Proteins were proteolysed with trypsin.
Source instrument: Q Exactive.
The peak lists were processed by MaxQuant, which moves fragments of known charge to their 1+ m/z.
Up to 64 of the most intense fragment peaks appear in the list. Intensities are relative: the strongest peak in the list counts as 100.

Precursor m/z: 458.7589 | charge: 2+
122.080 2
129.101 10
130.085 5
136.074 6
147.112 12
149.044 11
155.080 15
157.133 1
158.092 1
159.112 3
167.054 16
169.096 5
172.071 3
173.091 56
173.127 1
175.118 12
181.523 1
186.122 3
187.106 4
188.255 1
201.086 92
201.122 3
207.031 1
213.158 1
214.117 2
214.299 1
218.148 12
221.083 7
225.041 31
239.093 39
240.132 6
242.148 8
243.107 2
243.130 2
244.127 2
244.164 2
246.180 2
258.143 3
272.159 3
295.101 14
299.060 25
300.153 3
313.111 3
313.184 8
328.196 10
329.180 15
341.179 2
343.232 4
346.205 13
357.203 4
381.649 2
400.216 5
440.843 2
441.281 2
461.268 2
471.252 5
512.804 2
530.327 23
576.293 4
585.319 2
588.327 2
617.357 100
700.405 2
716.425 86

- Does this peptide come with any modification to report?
  Modifications to report: none.

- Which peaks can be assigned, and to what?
  - 147.112: y1
- 218.148: y2
- 346.205: y3
- 530.327: y5
- 617.357: y6
- 716.425: y7
- 201.086: b2
- 300.153: b3
- 129.101: y1-H2O
- 130.085: y1-NH3
- 201.122: y2-NH3
- 328.196: y3-H2O
- 329.180: y3-NH3
- 441.281: y4-H2O
- 173.091: a2
- 272.159: a3
- 159.112: int(VS-CO)
- 169.096: int(VS-H2O)
- 187.106: int(VS)
- 240.132: int(VSA-H2O)
- 242.148: int(IQ)
- 258.143: int(VSA)
- 313.184: int(AIQ)
- 400.216: int(SAIQ)

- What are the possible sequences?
  AEVSAIQAK
Estimated probability: 0.99

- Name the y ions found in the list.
  y1, y2, y3, y5, y6 and y7.